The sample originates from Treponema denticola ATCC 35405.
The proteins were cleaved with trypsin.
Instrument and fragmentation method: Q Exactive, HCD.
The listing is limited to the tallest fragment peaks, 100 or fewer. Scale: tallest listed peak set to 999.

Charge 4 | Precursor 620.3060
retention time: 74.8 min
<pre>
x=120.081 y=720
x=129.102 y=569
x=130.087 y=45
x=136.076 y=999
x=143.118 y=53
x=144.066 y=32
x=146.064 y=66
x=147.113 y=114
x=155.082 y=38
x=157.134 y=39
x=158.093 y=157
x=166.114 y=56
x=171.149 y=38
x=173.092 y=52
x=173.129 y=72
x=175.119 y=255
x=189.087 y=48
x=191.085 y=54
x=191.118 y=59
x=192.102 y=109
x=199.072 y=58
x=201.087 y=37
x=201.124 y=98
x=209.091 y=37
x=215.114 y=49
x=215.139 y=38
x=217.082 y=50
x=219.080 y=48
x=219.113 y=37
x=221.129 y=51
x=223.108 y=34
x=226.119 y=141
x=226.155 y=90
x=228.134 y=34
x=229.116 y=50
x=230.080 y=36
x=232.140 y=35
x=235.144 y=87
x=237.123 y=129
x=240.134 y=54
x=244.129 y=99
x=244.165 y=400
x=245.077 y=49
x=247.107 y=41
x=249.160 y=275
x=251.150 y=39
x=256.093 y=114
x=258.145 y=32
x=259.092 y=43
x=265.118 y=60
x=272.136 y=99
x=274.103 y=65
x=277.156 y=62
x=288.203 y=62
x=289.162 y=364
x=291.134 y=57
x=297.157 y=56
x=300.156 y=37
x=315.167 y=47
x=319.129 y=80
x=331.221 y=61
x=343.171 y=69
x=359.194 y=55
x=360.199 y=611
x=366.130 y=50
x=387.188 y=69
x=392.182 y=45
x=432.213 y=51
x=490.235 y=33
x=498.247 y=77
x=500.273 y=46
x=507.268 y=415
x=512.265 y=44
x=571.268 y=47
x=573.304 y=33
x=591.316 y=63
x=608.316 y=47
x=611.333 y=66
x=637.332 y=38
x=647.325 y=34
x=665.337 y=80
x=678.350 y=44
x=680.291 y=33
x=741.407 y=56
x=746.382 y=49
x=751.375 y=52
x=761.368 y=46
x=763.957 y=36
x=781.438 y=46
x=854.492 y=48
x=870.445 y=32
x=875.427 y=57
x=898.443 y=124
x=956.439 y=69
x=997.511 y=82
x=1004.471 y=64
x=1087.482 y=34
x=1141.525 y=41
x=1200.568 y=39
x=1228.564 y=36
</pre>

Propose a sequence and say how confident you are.
1. YLDKASYDMIKEELNGTFAGGR, very strong, 99%

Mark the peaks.
175.119: y1, 232.140: y2, 289.162: y3, 360.199: y4, 507.268: y5, 608.316: y6, 665.337: y7, 277.156: b2, 392.182: b3, 591.316: b5, 678.350: b6, 956.439: b8, 1087.482: b9, 1200.568: b10, 158.093: y1-NH3, 215.114: y2-NH3, 272.136: y3-NH3, 343.171: y4-NH3, 647.325: y7-H2O, 761.368: y8-H2O, 573.304: b5-H2O, 249.160: a2, 191.118: int FA-CO, 219.113: int FA, 228.134: int LN, 240.134: int KE-H2O, 244.129: int DK, 258.145: int KE, 259.092: int EE, 315.167: int DKA, 366.130: int SYD, 387.188: int KEE, 500.273: int IKEE, 120.081: F immonium, 136.076: Y immonium

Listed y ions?
y1, y2, y3, y4, y5, y6 and y7.